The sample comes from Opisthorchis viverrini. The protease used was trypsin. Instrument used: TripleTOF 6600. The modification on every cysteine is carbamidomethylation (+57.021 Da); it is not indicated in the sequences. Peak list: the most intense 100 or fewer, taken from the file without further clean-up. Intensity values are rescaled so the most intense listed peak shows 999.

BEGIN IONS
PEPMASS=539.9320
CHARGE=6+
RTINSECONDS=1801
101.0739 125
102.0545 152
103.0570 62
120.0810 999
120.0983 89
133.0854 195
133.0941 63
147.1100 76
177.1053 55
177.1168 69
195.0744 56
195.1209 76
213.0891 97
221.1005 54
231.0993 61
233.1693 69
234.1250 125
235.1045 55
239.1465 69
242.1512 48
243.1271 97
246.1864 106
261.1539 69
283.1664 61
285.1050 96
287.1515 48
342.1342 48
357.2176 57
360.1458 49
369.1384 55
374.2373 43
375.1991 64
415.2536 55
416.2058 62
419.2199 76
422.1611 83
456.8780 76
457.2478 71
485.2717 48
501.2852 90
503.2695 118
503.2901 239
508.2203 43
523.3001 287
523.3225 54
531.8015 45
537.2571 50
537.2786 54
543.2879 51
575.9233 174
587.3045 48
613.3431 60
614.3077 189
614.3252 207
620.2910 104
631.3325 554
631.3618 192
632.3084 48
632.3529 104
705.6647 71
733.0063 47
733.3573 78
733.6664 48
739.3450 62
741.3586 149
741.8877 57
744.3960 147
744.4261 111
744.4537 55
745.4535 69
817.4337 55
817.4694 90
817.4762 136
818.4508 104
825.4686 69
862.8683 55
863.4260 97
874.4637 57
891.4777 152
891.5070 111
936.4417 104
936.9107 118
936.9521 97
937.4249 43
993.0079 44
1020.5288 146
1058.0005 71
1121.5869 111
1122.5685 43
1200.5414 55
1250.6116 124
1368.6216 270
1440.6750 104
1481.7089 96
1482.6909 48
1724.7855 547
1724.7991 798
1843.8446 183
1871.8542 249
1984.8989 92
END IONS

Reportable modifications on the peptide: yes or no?
Yes. Reportable: oxidation on M1.

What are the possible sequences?
1. M[Oxidation]HHIAGEHRDPALQDFIETEFLQEQVK, 0.95

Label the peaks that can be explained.
y1 at 147.1100, y2 at 246.1864, y3 at 374.2373, y4 at 503.2901, y5 at 631.3325, y6 at 744.4261, y7 at 891.5070, y8 at 1020.5288, y9 at 1121.5869, y10 at 1250.6116, b2 at 285.1050, b3 at 422.1611, b10 at 1200.5414, b12 at 1368.6216, b12 3+ at 456.8780, b13 at 1481.7089, b13 2+ at 741.3586, b14 3+ at 537.2571, b15 at 1724.7855, b15 2+ at 862.8683, b16 at 1871.8542, b16 2+ at 936.4417, b17 at 1984.8989, b17 2+ at 993.0079, y3-NH3 at 357.2176, y4-H2O at 485.2717, y5-H2O at 613.3431, y5-NH3 at 614.3077, y7-NH3 at 874.4637, b2-CH4SO at 221.1005, a16 at 1843.8446, internal-DP at 213.0891, internal-ET at 231.0993, internal-LQ at 242.1512, internal-ETE-H2O at 342.1342, internal-ETE at 360.1458, immonium Q at 101.0739, immonium E at 102.0545, immonium F at 120.0810, b16 2+ 13C at 936.9521, b13 13C at 1482.6909

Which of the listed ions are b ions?
b2, b3, b10, b12, b13, b14, b15, b16 and b17.